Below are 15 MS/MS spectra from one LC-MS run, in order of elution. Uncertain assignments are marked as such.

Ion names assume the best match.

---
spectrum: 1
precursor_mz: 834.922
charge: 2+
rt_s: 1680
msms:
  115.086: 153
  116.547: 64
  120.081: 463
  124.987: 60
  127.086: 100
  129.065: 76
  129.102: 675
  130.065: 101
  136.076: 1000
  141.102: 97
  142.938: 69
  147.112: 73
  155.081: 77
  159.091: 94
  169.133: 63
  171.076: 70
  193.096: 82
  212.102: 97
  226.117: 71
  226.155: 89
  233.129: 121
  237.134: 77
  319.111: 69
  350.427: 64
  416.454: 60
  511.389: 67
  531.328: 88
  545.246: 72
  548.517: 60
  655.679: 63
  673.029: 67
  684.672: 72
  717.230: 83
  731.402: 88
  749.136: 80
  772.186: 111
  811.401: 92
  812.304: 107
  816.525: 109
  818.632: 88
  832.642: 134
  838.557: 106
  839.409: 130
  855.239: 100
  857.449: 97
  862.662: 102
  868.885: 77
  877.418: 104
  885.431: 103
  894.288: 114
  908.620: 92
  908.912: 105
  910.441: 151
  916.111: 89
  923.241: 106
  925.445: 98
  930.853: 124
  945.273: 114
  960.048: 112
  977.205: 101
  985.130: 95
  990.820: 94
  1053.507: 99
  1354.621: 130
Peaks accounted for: none made
Top candidate: no reliable match
Observed mass: 1667.829 Da

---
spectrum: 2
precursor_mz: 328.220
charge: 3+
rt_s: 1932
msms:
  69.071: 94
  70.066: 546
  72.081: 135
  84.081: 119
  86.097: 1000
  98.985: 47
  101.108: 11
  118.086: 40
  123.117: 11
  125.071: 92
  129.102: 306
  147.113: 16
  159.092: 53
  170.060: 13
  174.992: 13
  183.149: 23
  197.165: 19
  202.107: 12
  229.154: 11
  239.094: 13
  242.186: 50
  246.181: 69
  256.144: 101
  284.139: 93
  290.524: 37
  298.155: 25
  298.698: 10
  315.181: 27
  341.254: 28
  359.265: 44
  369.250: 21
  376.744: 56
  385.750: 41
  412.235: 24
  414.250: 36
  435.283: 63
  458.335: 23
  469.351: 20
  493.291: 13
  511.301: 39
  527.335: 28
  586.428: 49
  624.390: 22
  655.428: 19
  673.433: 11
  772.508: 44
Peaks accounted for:
- 70.066: P immonium
- 72.081: V immonium
- 84.081: K-NH3 immonium
- 86.097: L/I immonium
- 101.108: K immonium
- 118.086: y1
- 159.092: W immonium
- 183.149: a2
- 229.154: y2-NH3
- 242.186: internal-LK
- 246.181: y2
- 256.144: internal-PW-CO
- 284.139: internal-PW
- 290.524: y7+++
- 315.181: internal-WK
- 341.254: y3-H2O
- 359.265: y3
- 412.235: internal-PWK
- 414.250: internal-WKV
- 435.283: y7++
- 458.335: y4
- 469.351: internal-KVLK
- 511.301: internal-PWKV
- 527.335: internal-WKVL
- 586.428: y5
- 624.390: b5
- 772.508: y6
Top candidate: IPWKVLKV 99%
PTMs: none | Formula: C50H83N11O9 | Theoretical neutral mass: 981.6375 Da | Backbone bonds with an ion: 7 of 7 | Observed mass: 981.638 Da

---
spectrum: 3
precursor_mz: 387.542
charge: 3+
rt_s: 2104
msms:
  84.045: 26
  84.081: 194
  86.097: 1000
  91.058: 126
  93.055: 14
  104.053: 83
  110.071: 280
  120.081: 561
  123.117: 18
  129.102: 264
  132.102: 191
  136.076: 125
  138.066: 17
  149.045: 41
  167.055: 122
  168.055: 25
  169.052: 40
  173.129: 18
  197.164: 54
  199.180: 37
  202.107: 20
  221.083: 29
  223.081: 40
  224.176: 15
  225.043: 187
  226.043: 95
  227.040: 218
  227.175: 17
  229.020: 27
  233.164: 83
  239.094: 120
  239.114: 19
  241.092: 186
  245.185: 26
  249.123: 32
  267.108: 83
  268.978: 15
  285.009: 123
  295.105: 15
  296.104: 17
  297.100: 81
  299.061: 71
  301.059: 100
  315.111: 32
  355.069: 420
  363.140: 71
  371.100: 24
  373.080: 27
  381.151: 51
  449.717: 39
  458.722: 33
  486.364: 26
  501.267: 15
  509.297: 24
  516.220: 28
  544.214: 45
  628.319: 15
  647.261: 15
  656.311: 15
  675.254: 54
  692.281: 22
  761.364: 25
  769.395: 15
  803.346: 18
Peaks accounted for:
- 84.045: E-H2O immonium
- 84.081: K-NH3 immonium
- 86.097: L/I immonium
- 104.053: M immonium
- 110.071: H immonium
- 132.102: y1
- 136.076: Y immonium
- 227.175: y2-H2O
- 239.114: a2
- 245.185: y2
- 267.108: b2
- 363.140: b3-H2O
- 381.151: b3
- 449.717: b7-H2O++
- 458.722: b7++
- 486.364: y4
- 516.220: a4
- 544.214: b4
- 647.261: a5
- 675.254: b5
- 803.346: b6
Top candidate: HENYMKILL 99%
PTMs: none | Formula: C53H85N13O14S | Theoretical neutral mass: 1159.6060 Da | Backbone bonds with an ion: 7 of 8 | Observed mass: 1159.604 Da

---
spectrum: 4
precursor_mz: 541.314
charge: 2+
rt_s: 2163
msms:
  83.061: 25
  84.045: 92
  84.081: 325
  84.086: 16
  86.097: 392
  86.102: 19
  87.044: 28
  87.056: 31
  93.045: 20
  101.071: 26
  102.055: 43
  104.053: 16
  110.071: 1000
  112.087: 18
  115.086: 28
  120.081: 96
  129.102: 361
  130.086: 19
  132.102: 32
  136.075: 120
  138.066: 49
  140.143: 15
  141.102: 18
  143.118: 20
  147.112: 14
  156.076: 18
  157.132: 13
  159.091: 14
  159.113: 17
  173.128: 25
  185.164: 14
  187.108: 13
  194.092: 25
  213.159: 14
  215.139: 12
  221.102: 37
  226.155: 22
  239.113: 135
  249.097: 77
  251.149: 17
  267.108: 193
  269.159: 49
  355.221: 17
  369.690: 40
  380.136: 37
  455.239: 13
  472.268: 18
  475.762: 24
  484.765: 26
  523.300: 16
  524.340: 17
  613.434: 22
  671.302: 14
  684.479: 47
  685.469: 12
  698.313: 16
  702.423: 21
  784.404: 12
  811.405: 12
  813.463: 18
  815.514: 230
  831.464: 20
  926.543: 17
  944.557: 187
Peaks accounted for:
- 84.045: E-H2O immonium
- 86.097: L/I immonium
- 102.055: E immonium
- 104.053: M immonium
- 110.071: H immonium
- 112.087: R-NH3 immonium
- 132.102: y1
- 213.159: y2-H2O
- 239.113: a2
- 249.097: b2-H2O
- 267.108: b2
- 369.690: b6++
- 380.136: b3-H2O
- 472.268: internal-MALR
- 475.762: b8++
- 613.434: y5
- 684.479: y6
- 815.514: y7
- 926.543: y8-H2O
- 944.557: y8
Top candidate: HEMALRIVL 99%
PTMs: none | Formula: C48H84N14O12S | Theoretical neutral mass: 1080.6114 Da | Backbone bonds with an ion: 6 of 8 | Observed mass: 1080.613 Da

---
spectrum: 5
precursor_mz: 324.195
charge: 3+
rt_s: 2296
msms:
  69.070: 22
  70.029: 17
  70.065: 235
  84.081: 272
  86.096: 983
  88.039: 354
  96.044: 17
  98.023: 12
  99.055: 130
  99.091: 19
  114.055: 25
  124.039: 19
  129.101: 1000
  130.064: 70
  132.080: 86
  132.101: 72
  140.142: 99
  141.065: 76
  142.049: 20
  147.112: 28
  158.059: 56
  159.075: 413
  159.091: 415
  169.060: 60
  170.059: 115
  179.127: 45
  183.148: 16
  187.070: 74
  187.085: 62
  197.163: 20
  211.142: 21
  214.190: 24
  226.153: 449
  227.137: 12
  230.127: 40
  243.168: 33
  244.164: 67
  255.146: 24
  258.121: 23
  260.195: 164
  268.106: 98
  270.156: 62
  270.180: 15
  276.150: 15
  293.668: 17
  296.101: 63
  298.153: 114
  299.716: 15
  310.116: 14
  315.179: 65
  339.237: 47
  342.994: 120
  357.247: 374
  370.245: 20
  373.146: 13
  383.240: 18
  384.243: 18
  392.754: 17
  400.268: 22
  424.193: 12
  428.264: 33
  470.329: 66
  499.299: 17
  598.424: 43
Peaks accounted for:
- 70.065: P immonium
- 84.081: K-NH3 immonium
- 86.096: L/I immonium
- 88.039: a1
- 132.101: y1
- 159.075: a2
- 159.091: W immonium
- 169.060: b2-H2O
- 179.127: y3++
- 183.148: internal-LP-CO
- 187.070: b2
- 211.142: internal-LP
- 226.153: internal-PK
- 230.127: internal-AW-CO
- 243.168: y2-NH3
- 258.121: internal-AW
- 260.195: y2
- 299.716: y5++
- 315.179: internal-WK
- 339.237: y3-H2O
- 357.247: y3
- 373.146: b3
- 384.243: y6-NH3++
- 392.754: y6++
- 428.264: internal-WKL
- 470.329: y4
- 499.299: internal-AWKL
- 598.424: y5
Top candidate: DAWKLPKI 99%
PTMs: none | Formula: C47H75N11O11 | Theoretical neutral mass: 969.5648 Da | Backbone bonds with an ion: 6 of 7 | Observed mass: 969.563 Da

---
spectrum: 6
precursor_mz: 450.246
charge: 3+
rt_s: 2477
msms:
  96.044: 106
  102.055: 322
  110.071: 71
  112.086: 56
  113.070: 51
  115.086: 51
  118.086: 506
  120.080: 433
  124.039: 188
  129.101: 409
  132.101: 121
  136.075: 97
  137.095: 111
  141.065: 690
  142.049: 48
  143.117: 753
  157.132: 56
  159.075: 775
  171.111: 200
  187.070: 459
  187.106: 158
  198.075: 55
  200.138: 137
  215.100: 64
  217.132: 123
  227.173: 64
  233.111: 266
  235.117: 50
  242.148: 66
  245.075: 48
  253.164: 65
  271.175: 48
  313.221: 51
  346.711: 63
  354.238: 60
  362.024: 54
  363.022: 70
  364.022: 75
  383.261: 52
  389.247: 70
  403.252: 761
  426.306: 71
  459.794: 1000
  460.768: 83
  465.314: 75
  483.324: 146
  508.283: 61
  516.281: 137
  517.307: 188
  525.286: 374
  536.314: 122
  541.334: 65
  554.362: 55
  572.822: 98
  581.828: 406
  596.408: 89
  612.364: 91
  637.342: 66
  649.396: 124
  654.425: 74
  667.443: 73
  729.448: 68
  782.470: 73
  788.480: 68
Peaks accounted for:
- 102.055: E immonium
- 112.086: R-NH3 immonium
- 120.080: F immonium
- 132.101: y1
- 159.075: a2
- 187.070: b2
- 245.075: internal-ED
- 271.175: y2-NH3
- 389.247: y3
- 403.252: y6++
- 459.794: y7++
- 517.307: y8++
- 536.314: y4
- 572.822: y9-H2O++
- 581.828: y9++
- 637.342: y10-H2O++
- 649.396: y5
Top candidate: GEEDIRLFTRL 99%
PTMs: none | Formula: C59H97N17O19 | Theoretical neutral mass: 1347.7147 Da | Backbone bonds with an ion: 8 of 10 | Observed mass: 1347.716 Da

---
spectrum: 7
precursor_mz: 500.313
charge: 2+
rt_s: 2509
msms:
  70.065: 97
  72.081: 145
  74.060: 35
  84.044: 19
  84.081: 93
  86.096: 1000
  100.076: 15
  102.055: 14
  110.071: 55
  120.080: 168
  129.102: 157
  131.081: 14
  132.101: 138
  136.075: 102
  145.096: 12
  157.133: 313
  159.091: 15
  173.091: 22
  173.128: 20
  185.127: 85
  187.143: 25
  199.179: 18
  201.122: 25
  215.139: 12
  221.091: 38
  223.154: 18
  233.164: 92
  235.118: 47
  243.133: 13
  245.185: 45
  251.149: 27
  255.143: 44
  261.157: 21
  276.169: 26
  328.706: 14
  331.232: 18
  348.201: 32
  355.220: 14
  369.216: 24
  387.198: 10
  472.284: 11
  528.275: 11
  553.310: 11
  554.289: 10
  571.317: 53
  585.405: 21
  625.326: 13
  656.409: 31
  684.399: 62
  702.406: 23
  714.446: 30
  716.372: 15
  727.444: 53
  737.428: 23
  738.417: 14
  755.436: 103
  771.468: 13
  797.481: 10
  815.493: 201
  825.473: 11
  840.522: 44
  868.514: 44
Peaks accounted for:
- 74.060: T immonium
- 84.044: E-H2O immonium
- 86.096: L/I immonium
- 102.055: E immonium
- 132.101: y1
- 157.133: a2
- 185.127: b2
- 187.143: internal-LT-CO
- 215.139: internal-LT
- 245.185: y2
- 369.216: b7-H2O++
- 387.198: internal-TER
- 553.310: b5-H2O
- 554.289: b5-NH3
- 571.317: b5
- 585.405: y5
- 656.409: a6
- 684.399: b6
- 714.446: y6
- 727.444: a7
- 737.428: b7-H2O
- 738.417: b7-NH3
- 755.436: b7
- 797.481: y7-H2O
- 815.493: y7
- 840.522: a8
- 868.514: b8
Top candidate: ALTERLALI 70%; alternatively ALTRELAII 30%
More than one peptide fits the precursor and some of the fragments.
Observed mass: 998.611 Da

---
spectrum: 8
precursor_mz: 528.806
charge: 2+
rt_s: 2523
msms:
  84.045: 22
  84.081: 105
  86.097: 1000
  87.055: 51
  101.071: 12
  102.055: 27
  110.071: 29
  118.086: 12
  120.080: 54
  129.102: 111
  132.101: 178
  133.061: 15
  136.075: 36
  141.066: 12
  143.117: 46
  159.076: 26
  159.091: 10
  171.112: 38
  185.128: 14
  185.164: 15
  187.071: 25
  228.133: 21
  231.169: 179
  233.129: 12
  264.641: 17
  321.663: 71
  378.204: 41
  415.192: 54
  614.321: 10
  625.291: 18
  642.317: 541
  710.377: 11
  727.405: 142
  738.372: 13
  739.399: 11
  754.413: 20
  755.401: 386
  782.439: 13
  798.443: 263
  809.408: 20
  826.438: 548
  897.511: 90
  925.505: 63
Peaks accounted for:
- 84.045: E-H2O immonium
- 86.097: L/I immonium
- 87.055: N immonium
- 102.055: E immonium
- 132.101: y1
- 143.117: internal-AV-CO
- 171.112: internal-AV
- 185.128: internal-LA
- 228.133: internal-LN
- 231.169: y2
- 264.641: b4++
- 321.663: b5++
- 378.204: b6++
- 415.192: b3
- 614.321: a5
- 625.291: b5-NH3
- 642.317: b5
- 727.405: a6
- 738.372: b6-NH3
- 755.401: b6
- 798.443: a7
- 809.408: b7-NH3
- 826.438: b7
- 897.511: a8
- 925.505: b8
Top candidate: REELNLAVL 99%
PTMs: none | Formula: C46H81N13O15 | Theoretical neutral mass: 1055.5975 Da | Backbone bonds with an ion: 6 of 8 | Observed mass: 1055.597 Da

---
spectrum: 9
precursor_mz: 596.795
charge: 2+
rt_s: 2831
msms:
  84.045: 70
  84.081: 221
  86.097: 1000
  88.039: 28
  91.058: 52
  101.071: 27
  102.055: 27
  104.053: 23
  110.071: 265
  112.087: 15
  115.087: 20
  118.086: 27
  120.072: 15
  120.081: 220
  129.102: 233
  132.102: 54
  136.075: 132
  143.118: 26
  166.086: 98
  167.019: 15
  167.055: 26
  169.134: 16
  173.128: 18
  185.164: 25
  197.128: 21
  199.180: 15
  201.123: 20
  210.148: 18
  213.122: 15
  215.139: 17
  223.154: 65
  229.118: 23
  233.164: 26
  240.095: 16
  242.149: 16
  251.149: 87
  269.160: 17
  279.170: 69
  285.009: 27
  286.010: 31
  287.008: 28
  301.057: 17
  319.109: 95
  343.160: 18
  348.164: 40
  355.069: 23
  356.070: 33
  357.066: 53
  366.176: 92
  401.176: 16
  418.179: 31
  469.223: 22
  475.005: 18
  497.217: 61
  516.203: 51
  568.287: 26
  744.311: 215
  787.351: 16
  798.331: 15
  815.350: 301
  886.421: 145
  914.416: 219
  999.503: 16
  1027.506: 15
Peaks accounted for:
- 84.045: E-H2O immonium
- 86.097: L/I immonium
- 88.039: D immonium
- 102.055: E immonium
- 112.087: R-NH3 immonium
- 120.081: F immonium
- 166.086: y1
- 201.123: internal-DI-CO
- 229.118: internal-DI
- 279.170: y2
- 401.176: b3
- 516.203: b4
- 744.311: b6
- 787.351: a7
- 798.331: b7-NH3
- 815.350: b7
- 886.421: a8
- 914.416: b8
- 999.503: a9
- 1027.506: b9
Top candidate: REDDIDAVIF 99%
PTMs: none | Formula: C52H81N13O19 | Theoretical neutral mass: 1191.5772 Da | Backbone bonds with an ion: 6 of 9 | Observed mass: 1191.575 Da

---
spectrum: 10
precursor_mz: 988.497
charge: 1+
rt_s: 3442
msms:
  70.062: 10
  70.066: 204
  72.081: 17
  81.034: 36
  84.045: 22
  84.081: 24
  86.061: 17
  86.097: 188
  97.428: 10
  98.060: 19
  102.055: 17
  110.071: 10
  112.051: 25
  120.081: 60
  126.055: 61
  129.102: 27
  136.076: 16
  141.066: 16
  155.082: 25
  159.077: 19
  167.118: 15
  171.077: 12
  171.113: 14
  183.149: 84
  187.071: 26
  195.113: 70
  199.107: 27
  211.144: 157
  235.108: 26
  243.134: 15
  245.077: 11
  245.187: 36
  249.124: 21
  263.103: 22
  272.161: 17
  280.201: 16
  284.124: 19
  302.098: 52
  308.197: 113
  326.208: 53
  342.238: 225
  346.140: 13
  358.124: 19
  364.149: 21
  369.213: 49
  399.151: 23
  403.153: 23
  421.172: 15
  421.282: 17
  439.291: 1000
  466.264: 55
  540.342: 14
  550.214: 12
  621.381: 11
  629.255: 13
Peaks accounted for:
- 70.066: P immonium
- 84.045: E-H2O immonium
- 86.097: L/I immonium
- 102.055: E immonium
- 120.081: F immonium
- 159.077: a2
- 167.118: internal-PP-CO
- 171.113: internal-TP-CO
- 183.149: internal-PI-CO
- 187.071: b2
- 195.113: internal-PP
- 199.107: internal-TP
- 211.144: internal-PI
- 235.108: internal-DF-CO
- 245.077: internal-ED
- 245.187: y2
- 249.124: internal-FT
- 263.103: internal-DF
- 302.098: b3
- 308.197: internal-PPI
- 342.238: y3
- 346.140: internal-DFT-H2O
- 364.149: internal-DFT
- 421.282: y4-H2O
- 439.291: y4
- 540.342: y5
- 550.214: b5
- 629.255: b6-H2O
Top candidate: GEDFTPPIL 99%
PTMs: none | Formula: C46H69N9O15 | Theoretical neutral mass: 987.4913 Da | Backbone bonds with an ion: 6 of 8 | Observed mass: 987.490 Da

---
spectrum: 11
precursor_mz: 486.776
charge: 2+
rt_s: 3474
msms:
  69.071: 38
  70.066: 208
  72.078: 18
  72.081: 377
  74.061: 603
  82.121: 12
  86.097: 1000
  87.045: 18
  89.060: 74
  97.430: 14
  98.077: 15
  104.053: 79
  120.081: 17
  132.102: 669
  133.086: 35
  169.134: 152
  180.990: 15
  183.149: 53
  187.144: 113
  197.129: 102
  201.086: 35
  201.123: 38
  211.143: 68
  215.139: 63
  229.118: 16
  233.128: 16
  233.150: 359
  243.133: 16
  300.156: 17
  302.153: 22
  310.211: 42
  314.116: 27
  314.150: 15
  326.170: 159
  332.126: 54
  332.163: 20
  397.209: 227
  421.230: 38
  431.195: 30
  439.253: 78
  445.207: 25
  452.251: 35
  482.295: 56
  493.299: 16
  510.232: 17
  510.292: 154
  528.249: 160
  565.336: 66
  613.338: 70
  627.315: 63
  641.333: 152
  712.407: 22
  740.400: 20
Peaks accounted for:
- 70.066: P immonium
- 72.081: V immonium
- 74.061: T immonium
- 86.097: L/I immonium
- 104.053: M immonium
- 132.102: y1
- 169.134: internal-PV-CO
- 183.149: a2
- 197.129: internal-PV
- 201.086: internal-EA
- 201.123: internal-VT
- 211.143: b2
- 215.139: y2-H2O
- 229.118: internal-VE
- 233.150: y2
- 300.156: internal-VEA
- 302.153: internal-AMV
- 310.211: b3
- 314.116: internal-EAM-H2O
- 326.170: internal-PVE
- 332.126: internal-EAM
- 332.163: internal-MVT
- 397.209: internal-PVEA
- 431.195: internal-VEAM
- 439.253: b4
- 482.295: a5
- 510.292: b5
- 528.249: internal-PVEAM
- 613.338: a6
- 627.315: internal-PVEAMV
- 641.333: b6
- 712.407: a7
- 740.400: b7
Top candidate: LPVEAMVTI 99%
PTMs: none | Formula: C44H77N9O13S | Theoretical neutral mass: 971.5362 Da | Backbone bonds with an ion: 7 of 8 | Observed mass: 971.537 Da

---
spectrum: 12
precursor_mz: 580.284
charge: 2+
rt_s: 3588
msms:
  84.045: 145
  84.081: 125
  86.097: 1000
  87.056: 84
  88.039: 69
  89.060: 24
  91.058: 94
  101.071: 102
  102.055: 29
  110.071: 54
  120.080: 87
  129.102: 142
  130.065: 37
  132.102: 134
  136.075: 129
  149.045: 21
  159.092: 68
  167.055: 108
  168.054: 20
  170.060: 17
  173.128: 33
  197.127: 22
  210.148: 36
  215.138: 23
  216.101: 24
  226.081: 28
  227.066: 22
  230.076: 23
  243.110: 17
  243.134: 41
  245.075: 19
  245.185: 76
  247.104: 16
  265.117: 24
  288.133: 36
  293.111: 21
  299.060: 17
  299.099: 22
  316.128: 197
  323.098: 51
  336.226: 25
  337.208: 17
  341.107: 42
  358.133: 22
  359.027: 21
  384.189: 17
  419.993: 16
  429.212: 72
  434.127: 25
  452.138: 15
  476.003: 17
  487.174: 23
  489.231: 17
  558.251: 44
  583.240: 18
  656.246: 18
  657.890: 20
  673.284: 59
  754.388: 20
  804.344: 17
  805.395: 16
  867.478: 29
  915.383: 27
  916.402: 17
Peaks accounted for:
- 84.045: E-H2O immonium
- 86.097: L/I immonium
- 87.056: N immonium
- 88.039: D immonium
- 101.071: Q immonium
- 102.055: E immonium
- 132.102: y1
- 159.092: W immonium
- 215.138: internal-EI-CO
- 227.066: internal-ED-H2O
- 230.076: internal-DN
- 243.110: internal-NQ
- 243.134: internal-EI
- 245.075: internal-ED
- 245.185: y2
- 288.133: a2
- 316.128: b2
- 358.133: internal-DNQ
- 429.212: b3
- 487.174: internal-EDNQ
- 558.251: b4
- 673.284: b5
- 915.383: b7
Top candidate: WEIEDNQLL 99%
PTMs: none | Formula: C52H78N12O18 | Theoretical neutral mass: 1158.5557 Da | Backbone bonds with an ion: 6 of 8 | Observed mass: 1158.553 Da

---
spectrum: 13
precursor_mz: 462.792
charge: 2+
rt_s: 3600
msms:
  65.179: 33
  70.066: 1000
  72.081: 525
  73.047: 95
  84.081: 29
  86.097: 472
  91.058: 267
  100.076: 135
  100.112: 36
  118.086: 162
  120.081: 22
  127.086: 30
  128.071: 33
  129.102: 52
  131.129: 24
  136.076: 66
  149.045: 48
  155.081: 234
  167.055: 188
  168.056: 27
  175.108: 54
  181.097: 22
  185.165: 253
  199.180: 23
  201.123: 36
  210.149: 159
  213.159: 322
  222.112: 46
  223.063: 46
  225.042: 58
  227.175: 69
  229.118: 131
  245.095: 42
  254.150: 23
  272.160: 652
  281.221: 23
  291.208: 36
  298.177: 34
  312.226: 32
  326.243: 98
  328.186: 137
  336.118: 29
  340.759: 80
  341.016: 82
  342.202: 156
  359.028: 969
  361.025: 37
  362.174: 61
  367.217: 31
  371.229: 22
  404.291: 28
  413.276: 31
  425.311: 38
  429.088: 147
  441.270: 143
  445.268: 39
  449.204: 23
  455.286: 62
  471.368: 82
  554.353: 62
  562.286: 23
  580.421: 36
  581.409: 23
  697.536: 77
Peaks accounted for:
- 70.066: P immonium
- 72.081: V immonium
- 86.097: L/I immonium
- 100.076: y1-H2O
- 118.086: y1
- 127.086: internal-PG-CO
- 155.081: internal-PG
- 175.108: y2
- 185.165: a2
- 199.180: internal-LI-CO
- 201.123: internal-VE-CO
- 213.159: b2
- 227.175: internal-LI
- 229.118: internal-VE
- 254.150: y3-H2O
- 272.160: y3
- 326.243: b3
- 328.186: internal-VEV
- 342.202: internal-IVE
- 371.229: y4
- 425.311: b4
- 441.270: internal-IVEV
- 455.286: internal-LIVE
- 554.353: b5
Top candidate: VLIVEVPGV 99%
PTMs: none | Formula: C44H77N9O12 | Theoretical neutral mass: 923.5692 Da | Backbone bonds with an ion: 7 of 8 | Observed mass: 923.569 Da

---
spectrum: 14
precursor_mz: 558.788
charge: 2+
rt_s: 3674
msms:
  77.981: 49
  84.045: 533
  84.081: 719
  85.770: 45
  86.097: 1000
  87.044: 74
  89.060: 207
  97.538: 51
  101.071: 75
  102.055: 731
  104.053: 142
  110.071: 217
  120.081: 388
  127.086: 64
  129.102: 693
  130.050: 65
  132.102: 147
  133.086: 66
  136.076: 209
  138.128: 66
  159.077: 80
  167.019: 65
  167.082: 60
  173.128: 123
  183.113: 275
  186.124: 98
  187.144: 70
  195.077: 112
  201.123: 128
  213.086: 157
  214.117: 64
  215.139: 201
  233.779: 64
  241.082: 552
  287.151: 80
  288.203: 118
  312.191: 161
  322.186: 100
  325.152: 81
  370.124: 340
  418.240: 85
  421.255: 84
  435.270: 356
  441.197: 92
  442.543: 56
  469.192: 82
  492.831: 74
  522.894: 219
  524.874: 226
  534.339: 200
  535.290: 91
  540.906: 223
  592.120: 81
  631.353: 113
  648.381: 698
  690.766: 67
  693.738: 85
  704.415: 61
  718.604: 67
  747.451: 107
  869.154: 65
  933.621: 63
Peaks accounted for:
- 84.045: a1
- 86.097: L/I immonium
- 101.071: Q immonium
- 102.055: E immonium
- 120.081: F immonium
- 132.102: y1
- 186.124: internal-VN-CO
- 213.086: a2
- 214.117: internal-VN
- 241.082: b2
- 288.203: y2
- 370.124: b3
- 418.240: y3-NH3
- 435.270: y3
- 441.197: a4
- 469.192: b4
- 534.339: y4
- 631.353: y5-NH3
- 648.381: y5
- 747.451: y6
Top candidate: (-17.03)-QEEVNVFRL 99%
PTMs: cyclisation to pyroglutamate on the N-terminus | Formula: C50H77N13O16 | Theoretical neutral mass: 1115.5611 Da | Backbone bonds with an ion: 7 of 8 | Observed mass: 1115.561 Da

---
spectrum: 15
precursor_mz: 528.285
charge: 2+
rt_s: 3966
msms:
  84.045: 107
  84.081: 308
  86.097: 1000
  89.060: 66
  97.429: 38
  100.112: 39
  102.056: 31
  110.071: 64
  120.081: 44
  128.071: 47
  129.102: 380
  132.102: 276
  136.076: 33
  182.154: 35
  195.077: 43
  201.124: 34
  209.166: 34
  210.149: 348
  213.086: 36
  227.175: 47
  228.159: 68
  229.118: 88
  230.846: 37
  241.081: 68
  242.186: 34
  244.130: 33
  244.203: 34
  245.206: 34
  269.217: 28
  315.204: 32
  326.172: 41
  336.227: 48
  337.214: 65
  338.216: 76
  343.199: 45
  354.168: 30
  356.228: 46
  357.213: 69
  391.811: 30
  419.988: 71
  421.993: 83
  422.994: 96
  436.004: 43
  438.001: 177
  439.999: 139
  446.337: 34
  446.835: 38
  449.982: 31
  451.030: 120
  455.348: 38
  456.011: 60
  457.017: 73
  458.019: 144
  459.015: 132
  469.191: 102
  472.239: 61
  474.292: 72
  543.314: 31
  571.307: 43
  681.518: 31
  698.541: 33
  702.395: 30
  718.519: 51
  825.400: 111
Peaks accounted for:
- 84.045: a1
- 84.081: K-NH3 immonium
- 86.097: L/I immonium
- 102.056: E immonium
- 132.102: y1
- 213.086: a2
- 241.081: b2
- 326.172: a3
- 343.199: internal-KDV
- 354.168: b3
- 357.213: internal-DLK
- 469.191: b4
- 472.239: internal-DLKD
- 474.292: y4
- 702.395: y6
- 825.400: b7
Top candidate: (-17.03)-QEIDLKDVL 98%
PTMs: cyclisation to pyroglutamate on the N-terminus | Formula: C47H78N10O17 | Theoretical neutral mass: 1054.5546 Da | Backbone bonds with an ion: 6 of 8 | Observed mass: 1054.555 Da

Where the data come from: Sampled organism(s): Homo sapiens. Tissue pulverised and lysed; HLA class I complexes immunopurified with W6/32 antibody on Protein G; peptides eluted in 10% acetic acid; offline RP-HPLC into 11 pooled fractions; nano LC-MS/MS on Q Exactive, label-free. Experimental condition: material: kidney tumour tissue; clinical group: renal cell carcinoma; extract: HLA class I immunopeptides (W6/32 immunoprecipitation); fraction: 6. Digestion: none; peptides measured without protease treatment. Recorded on Q Exactive HF.